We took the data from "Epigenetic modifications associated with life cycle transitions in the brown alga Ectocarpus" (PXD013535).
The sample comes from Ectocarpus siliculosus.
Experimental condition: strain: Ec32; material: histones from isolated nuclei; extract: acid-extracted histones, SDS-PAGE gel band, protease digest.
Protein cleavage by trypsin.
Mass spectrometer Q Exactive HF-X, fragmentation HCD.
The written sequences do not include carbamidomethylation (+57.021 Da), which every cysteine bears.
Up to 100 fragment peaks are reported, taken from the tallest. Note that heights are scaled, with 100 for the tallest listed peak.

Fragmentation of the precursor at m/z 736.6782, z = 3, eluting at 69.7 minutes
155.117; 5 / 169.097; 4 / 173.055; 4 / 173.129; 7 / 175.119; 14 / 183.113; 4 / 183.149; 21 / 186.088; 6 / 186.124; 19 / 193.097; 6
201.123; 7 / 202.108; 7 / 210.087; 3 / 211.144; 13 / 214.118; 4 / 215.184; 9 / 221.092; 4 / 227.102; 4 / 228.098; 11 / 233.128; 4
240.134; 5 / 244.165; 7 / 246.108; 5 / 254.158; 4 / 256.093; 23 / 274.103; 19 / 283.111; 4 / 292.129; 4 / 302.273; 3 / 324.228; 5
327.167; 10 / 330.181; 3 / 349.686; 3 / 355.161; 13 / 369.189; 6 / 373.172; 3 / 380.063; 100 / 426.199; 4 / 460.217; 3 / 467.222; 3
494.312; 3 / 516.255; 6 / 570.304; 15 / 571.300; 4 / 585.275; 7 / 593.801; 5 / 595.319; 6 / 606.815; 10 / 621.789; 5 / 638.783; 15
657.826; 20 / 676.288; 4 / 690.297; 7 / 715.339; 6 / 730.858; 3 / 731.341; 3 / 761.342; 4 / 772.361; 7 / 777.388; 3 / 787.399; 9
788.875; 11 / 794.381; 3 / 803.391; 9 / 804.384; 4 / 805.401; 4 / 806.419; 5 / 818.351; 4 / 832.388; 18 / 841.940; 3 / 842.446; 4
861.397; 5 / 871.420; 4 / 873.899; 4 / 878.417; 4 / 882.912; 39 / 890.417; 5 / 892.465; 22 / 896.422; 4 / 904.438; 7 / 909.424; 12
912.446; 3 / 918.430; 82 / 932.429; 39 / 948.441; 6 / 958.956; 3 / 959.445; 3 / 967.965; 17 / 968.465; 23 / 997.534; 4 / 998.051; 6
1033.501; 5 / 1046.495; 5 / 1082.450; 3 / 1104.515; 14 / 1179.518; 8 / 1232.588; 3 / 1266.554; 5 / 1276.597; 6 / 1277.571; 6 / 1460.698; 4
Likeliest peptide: DGTVATSFDGRETVSDFTFR - 0.99
PTMs: none | Share of listed intensity explained: 39% | Bond coverage: 11 of 19 | From protein: Plastid lipid-associated protein/fibrillin conserved domain-containing protein (Esi_0297_0037, D7FVP9) | Residues: 308-327 | Organism: Ectocarpus siliculosus | Neutral mass: 2207.013 Da | Order not shown by the fragments: D1-G2, G10-V14, S15-D16, F17-F19
Fragment assignments: y1 175.119 | y4 570.304 | y6 772.361 | y11^2 657.826 | y12^2 715.339 | y13^2 788.875 | y14^2 832.388 | y15^2 882.912 | y16^2 918.430 | y17^2 967.965 | b2 173.055 | b3 274.103 | b4 373.172 | y15-18^2 873.899 | y16-18^2 909.424 | y17-18^2 958.956 | y17-17^2 959.445 | b3-18 256.093 | b4-18 355.161 | b5-18 426.199 | b8-18 761.342 | a3 246.108 | prec^2 1104.515 | y17^2 M+1 968.465